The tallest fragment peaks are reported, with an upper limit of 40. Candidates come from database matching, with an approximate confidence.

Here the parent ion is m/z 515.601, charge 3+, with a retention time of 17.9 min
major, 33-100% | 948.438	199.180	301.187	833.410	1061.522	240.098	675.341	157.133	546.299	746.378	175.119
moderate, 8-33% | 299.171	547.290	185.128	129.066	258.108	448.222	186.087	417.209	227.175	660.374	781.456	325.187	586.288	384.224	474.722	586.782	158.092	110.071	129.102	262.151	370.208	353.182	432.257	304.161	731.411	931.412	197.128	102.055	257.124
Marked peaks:
102.055  imm(E)
158.092  y1-NH3
175.119  y1
199.180  a2
227.175  b2
240.098  int EQ-H2O
258.108  int EQ
304.161  y2
417.209  y7²⁺
432.257  y3
474.722  y8²⁺
546.299  y4
586.288  y10-H2O²⁺
586.782  y10-NH3²⁺
675.341  y5
746.378  y6
833.410  y7
931.412  y8-NH3
948.438  y8
1061.522  y9
Candidate: LIEQLDSAENKER
Conf.: secure
Could also be: none
Formula: C64H109N19O25
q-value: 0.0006
Taxon: Scylla paramamosain
Stretches of unproven order: E3-Q4
Apparently also in the isolation window: IANAIVM[Oxidation]PGK (2+, m/z 515.29): b2 185.128, b3 299.171, y3 301.187, b4 370.208, y4 448.222, y5 547.290, y6 660.374, y7 731.411

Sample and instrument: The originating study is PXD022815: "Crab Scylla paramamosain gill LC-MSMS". The sample was taken from Scylla paramamosain. Enzyme used for proteolysis: trypsin. Fragmentation was carried out by HCD, with Orbitrap Fusion Lumos as the instrument.